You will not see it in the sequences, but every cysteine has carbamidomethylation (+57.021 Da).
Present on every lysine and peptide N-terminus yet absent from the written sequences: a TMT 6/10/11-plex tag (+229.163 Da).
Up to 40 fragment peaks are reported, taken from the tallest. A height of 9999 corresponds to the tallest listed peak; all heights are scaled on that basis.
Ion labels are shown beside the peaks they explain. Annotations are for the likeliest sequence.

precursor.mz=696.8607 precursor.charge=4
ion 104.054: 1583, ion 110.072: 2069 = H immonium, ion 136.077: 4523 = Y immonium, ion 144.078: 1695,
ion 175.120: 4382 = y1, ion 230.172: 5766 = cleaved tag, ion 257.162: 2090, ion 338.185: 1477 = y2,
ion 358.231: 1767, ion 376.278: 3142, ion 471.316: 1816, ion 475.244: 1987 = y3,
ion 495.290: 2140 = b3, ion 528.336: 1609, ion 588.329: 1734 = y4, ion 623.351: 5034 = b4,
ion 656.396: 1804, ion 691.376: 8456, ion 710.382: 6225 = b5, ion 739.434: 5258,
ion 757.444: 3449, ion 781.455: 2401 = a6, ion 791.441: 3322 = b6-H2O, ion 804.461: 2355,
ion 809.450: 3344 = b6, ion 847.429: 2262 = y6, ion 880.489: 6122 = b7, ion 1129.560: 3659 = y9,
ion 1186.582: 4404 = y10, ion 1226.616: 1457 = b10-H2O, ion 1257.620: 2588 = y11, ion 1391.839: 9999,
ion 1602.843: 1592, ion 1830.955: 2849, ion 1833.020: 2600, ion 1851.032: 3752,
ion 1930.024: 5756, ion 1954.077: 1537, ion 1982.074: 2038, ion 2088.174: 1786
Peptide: HGAQSVAYNSIVAAGPNACVLHYR, 99%
Elemental formula: C119[13C]4H191N36[15N]O35S; Error: +0.3 ppm; Backbone bonds with an ion: 13 of 23; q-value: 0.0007; Protein match: Xaa-Pro aminopeptidase (pepQ, Q0KEB5); Order not shown by the fragments: H1-A3, Y8-A13, P16-A18, C19-V20

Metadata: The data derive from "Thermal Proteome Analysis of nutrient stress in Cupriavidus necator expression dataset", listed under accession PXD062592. Species: Cupriavidus necator H16. Enzyme: trypsin. Instrument used: Q Exactive. The software merged each recognised isotope cluster into one peak at charge 1.